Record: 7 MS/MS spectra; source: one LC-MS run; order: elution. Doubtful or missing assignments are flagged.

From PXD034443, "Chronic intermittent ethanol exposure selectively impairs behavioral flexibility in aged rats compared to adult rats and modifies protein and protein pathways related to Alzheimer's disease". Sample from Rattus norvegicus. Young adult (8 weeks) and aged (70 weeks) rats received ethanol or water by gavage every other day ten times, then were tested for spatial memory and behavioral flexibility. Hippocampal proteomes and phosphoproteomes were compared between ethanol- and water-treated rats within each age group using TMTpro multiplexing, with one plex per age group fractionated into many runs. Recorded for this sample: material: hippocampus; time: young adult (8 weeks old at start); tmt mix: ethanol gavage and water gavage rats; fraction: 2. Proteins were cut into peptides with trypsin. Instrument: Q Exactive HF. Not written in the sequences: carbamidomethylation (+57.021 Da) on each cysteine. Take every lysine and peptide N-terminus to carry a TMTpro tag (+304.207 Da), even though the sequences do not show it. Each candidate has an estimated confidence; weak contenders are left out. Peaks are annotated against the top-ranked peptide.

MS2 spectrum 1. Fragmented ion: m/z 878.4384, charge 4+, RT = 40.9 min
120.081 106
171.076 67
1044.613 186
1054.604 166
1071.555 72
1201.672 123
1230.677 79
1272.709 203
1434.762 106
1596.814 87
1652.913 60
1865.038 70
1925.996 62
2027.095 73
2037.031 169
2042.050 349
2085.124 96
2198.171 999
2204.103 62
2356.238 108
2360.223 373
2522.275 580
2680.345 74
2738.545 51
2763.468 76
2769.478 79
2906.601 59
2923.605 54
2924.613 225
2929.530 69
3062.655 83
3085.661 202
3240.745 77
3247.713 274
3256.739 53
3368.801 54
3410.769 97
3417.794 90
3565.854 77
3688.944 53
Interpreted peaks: none made
Candidates: unknown

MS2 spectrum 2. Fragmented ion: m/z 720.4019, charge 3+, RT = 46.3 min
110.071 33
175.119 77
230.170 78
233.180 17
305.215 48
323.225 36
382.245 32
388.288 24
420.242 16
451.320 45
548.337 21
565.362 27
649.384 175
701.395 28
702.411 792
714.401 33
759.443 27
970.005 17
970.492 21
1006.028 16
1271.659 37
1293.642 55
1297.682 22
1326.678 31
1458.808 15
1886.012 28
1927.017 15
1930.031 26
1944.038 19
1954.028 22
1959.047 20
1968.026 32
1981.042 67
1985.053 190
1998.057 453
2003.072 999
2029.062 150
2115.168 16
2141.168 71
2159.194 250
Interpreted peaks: none made
Candidates: none found

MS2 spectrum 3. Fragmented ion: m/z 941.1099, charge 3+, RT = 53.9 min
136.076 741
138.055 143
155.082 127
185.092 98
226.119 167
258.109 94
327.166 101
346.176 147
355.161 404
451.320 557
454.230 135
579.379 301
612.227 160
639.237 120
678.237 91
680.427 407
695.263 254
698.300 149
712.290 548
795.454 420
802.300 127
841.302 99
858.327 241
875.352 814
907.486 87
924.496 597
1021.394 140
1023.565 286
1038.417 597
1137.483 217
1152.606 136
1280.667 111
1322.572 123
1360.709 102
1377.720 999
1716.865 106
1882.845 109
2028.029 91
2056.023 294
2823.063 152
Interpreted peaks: none made
Candidates: unknown

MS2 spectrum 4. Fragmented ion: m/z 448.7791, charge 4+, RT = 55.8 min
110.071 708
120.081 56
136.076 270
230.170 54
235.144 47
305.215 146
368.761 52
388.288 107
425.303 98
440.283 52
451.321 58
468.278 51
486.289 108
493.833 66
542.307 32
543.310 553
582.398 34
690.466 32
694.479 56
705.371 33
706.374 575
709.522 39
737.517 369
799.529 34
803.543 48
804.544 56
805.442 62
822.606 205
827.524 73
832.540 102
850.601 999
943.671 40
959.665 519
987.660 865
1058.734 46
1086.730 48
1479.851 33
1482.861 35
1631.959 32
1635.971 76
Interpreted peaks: none made
Candidates: none found

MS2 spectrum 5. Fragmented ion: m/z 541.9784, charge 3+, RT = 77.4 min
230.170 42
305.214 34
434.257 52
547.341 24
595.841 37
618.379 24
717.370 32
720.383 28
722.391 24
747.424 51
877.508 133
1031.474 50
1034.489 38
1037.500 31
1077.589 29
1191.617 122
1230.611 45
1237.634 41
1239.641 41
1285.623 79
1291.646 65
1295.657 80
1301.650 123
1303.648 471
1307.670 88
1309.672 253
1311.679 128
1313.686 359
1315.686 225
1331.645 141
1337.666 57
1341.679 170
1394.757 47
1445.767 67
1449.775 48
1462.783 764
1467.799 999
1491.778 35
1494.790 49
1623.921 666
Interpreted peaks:
mz,ion
1077.589,y5
595.841,y6++ +I
434.257,b1 +E
547.341,b2 +I
618.379,b3 +A
1623.921,prec
305.214,whole tag
Candidates:
1) EIARY(ph)KR 0.45

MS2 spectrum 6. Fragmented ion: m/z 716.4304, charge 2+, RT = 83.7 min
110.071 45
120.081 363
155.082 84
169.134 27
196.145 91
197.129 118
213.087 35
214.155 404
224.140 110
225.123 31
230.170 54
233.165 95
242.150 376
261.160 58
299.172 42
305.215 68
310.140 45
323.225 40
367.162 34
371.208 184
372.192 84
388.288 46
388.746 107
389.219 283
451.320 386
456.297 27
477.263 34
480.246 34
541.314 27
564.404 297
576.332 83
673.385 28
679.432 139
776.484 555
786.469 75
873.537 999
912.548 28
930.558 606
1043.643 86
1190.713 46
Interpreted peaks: none made
Candidates: no confident match

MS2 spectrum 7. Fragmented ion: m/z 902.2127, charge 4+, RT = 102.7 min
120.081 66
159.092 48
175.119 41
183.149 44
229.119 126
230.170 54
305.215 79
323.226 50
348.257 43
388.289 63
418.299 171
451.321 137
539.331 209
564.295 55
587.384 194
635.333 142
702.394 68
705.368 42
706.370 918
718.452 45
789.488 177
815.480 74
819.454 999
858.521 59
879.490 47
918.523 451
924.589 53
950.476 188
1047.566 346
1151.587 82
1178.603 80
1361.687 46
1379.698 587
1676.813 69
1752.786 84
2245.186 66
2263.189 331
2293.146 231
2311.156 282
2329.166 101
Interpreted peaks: none made
Candidates: no peptide assigned